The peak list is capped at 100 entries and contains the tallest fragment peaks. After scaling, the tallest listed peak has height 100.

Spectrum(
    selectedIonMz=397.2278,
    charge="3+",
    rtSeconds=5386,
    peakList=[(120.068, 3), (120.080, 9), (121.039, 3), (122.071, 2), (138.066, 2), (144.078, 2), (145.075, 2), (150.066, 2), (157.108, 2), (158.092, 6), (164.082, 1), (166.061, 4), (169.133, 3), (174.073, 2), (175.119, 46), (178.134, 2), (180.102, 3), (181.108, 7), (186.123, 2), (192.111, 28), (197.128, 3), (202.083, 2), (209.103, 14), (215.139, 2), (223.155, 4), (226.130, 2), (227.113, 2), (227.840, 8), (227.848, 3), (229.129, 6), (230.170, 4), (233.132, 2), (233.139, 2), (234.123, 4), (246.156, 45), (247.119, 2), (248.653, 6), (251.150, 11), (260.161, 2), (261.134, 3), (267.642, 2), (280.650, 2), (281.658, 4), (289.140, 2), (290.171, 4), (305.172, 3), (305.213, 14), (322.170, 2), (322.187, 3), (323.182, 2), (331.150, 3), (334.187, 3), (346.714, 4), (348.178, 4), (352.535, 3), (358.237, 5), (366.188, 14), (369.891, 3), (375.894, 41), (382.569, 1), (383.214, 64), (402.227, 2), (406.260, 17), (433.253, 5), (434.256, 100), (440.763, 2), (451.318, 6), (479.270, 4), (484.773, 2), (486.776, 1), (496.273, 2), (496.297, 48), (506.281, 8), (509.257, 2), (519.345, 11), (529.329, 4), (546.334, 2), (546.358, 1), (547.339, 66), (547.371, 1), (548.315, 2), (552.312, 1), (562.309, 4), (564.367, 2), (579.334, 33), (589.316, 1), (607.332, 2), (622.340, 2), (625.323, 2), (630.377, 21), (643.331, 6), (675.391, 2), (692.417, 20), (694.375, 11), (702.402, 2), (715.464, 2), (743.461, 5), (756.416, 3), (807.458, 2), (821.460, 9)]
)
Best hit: (tmtpro)-ELM(ox)LHAR
Estimated confidence: almost certain
Also possible: none
Mods: a TMTpro tag on the N-terminus and oxidation on M3
Share of listed intensity explained: 78%
Cleavages seen: 6 of 6
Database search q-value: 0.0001
Species: Homo sapiens
Measured neutral mass: 1188.662 Da
Assignments:
y1	175.12
y2	246.16
y3	383.21
y3^2	192.11
y4	496.30
y4^2	248.65
y5	643.33
y5^2	322.17
y6	756.42
b1	434.26
b2	547.34
b3	694.38
b4	807.46
y1-H2O	157.11
y1-NH3	158.09
y2-NH3	229.13
y3-NH3	366.19
y4-NH3	479.27
y5-CH4SO	579.33
y5-CH4SO^2	290.17
y6-CH4SO	692.42
b2-H2O	529.33
b3-CH4SO	630.38
b4-CH4SO	743.46
a1	406.26
a2	519.35
prec-CH4SO^3	375.89
internal HA-CO	181.11
internal HA	209.10
internal LH-CO	223.16
internal LH	251.15
internal LHA	322.19
whole tag	305.21

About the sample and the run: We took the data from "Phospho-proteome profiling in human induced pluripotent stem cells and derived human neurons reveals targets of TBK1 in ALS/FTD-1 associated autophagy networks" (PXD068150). Sampled organism(s): Homo sapiens. Conditions of this sample: method: TMTpro 18-plex, Orbitrap HCD MS2. Digestion enzyme: trypsin. Fragmentation: HCD.